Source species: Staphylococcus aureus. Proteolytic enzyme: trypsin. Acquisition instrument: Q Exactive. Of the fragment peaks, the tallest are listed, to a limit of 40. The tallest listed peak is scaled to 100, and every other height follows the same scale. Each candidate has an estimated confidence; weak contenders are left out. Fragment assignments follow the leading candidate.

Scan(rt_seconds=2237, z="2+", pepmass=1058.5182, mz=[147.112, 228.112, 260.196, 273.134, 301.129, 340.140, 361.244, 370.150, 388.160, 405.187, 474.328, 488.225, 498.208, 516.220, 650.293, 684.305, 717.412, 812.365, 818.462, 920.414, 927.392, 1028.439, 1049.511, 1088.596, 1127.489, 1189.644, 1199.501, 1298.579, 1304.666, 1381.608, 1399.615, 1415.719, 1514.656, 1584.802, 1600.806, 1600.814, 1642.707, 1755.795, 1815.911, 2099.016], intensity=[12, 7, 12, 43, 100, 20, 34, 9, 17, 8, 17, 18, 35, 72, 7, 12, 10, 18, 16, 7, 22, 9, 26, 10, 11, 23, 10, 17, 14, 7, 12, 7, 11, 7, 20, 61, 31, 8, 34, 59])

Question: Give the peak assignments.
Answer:
147.112,y1
260.196,y2
361.244,y3
474.328,y4
717.412,y6
818.462,y7
1088.596,y10
1189.644,y11
1304.666,y12
1600.814,y15
1815.911,y17
301.129,b2
388.160,b3
516.220,b4
684.305,b6
812.365,b7
927.392,b8
1028.439,b9
1199.501,b11
1298.579,b12
1399.615,b13
1642.707,b15
1755.795,b16
370.150,b3-18
498.208,b4-18
1381.608,b13-18
920.414,b17-17^2
273.134,a2
488.225,a4
1049.511,p-18^2

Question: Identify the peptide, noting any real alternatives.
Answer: HYSQPAQDTGNVTNEITIK
How sure: confident, 99%
Alternative assignments: none

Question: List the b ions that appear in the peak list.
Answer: b2, b3, b4, b6, b7, b8, b9, b11, b12, b13, b15 and b16.

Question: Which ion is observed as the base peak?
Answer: The peak at m/z 301.129 is b2: the first 2 residues (HY), charge 1+.

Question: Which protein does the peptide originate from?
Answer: Transcriptional regulatory protein WalR (walR, Q9RDT5), residues 120 to 138 (shared; other genes: 3).

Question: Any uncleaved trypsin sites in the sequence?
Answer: Zero.